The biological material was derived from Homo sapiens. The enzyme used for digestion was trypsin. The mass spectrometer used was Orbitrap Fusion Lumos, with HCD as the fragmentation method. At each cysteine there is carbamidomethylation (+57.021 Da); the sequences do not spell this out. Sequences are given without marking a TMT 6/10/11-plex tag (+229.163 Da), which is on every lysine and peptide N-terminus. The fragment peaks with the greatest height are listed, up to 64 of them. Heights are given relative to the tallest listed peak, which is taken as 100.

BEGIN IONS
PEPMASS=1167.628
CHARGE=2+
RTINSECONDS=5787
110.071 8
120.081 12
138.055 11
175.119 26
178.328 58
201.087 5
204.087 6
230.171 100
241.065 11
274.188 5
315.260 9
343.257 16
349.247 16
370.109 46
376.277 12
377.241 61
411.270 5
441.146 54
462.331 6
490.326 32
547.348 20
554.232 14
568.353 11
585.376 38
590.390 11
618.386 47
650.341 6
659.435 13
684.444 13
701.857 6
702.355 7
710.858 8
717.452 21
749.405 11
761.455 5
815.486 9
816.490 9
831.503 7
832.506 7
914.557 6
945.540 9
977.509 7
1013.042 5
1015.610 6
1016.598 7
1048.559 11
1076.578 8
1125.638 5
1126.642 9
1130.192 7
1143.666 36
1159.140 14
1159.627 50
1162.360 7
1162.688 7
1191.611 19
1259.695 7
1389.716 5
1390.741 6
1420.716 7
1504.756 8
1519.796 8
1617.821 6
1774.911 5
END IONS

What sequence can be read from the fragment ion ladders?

The precursor, m/z 1167.628 with charge state 2+, has neutral mass 2333.241 Da.

y fragments, read from the C-terminus, starting with one water and one proton (19.018):
y1 175.119: +156.101 = R
y? 585.376: +410.257 = a gap that this step does not resolve
y? 684.444: +99.068 = V
y? 815.486: +131.042 = M
y? 914.557: +99.071 = V
y? 1015.610: +101.053 = T
y? 1143.666: +128.056 = Q
y? 1389.716: +246.050 = a mass that would fit D + M
y? 1617.821: +228.105 = a mass that would fit D + L/I, or E + V, or M + P, or N + N
From the final y ion to the full peptide (MH+): 716.43 = a gap that this step does not resolve

Start at 1.007 (a proton) and follow the b series from the N-terminus:
b1 377.241: +376.234 = F with the terminal +229.16
b2 490.326: +113.085 = L/I
b3 547.348: +57.022 = G
b4 618.386: +71.038 = A
b5 717.452: +99.066 = V
b6 831.503: +114.051 = N
b7 945.540: +114.037 = N
b8 1076.578: +131.038 = M
b9 1191.611: +115.033 = D
b11 1420.716: +229.105 = a mass that would fit Q + T
b12 1519.796: +99.080 = V

These singly charged ions give only part of the sequence: FLGAVNNMDQTVMV[410.257]R. L stands for leucine or isoleucine, which have the same mass.

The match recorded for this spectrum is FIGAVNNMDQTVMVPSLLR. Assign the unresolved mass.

PSLL accounts for the 410.257 gap (calc. 410.253).
Calculated mass 2333.244 Da; observed 2333.241 Da.

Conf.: 99%
Peak labels: 175.119 (y1); 585.376 (y5); 684.444 (y6); 815.486 (y7); 914.557 (y8); 1015.610 (y9); 1143.666 (y10); 1389.716 (y12); 1617.821 (y14); 377.241 (b1); 490.326 (b2); 547.348 (b3); 618.386 (b4); 717.452 (b5); 831.503 (b6); 945.540 (b7); 1076.578 (b8); 1191.611 (b9); 1420.716 (b11); 1519.796 (b12); 568.353 (y5-17); 1125.638 (y10-18); 1126.642 (y10-17); 349.247 (a1); 462.331 (a2); 590.390 (a4); 120.081 (imm. F); 230.171 (intact tag); 816.490 (y7 M+1); 832.506 (b6 M+1)